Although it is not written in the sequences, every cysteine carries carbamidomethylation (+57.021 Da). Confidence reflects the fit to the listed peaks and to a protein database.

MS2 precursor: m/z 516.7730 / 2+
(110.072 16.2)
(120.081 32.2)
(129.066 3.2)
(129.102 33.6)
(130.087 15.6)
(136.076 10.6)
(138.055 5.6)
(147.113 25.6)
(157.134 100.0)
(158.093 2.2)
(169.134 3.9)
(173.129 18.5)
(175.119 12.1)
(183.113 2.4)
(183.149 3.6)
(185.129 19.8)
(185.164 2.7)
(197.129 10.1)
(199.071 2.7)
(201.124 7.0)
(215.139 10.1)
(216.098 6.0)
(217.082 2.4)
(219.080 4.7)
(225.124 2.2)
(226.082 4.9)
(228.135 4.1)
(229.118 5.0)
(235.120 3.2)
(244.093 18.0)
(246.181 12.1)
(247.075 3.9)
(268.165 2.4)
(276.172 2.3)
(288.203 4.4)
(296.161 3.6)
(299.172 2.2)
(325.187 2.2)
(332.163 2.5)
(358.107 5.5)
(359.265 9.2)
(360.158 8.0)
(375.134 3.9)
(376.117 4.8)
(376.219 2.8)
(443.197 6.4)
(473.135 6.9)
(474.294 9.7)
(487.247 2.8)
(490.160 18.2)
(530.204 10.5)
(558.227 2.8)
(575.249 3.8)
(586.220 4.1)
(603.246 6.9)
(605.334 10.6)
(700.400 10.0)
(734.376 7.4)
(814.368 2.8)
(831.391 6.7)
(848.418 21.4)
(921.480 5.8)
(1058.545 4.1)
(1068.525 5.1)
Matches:
1) ALNEMDLVK - confident
PTMs: none | Calculated mass: 1031.5321 Da | Error: -0.7 ppm | Cleavages seen: 7 of 8 | Observed mass: 1031.531 Da | Residues whose order the peaks leave open: A1-L2
Ions assigned: {"157.134": "a(2)", "129.102": "y(1)-H2O", "147.113": "y(1)", "848.418": "y(7)", "185.129": "b(2)", "490.160": "internal-NEMD", "130.087": "y(1)-NH3", "246.181": "y(2)", "605.334": "y(5)", "474.294": "y(4)", "359.265": "y(3)", "360.158": "internal-MDL", "734.376": "y(6)", "831.391": "y(7)-NH3", "358.107": "internal-EMD-H2O", "376.117": "internal-EMD", "375.134": "internal-NEM", "299.172": "b(3)"}

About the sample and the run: Species in the dataset: Spodoptera frugiperda and Trichoplusia ni. Sample conditions: strain: Sf21; material: cells; extract: tryptic peptides, high pH reversed-phase prefractionated; method: MaxQuant Andromeda peak list, HCD FTMS. The peptides result from digestion with trypsin. Multiply charged fragments may be listed at their singly charged m/z, since the data were charge-deconvoluted.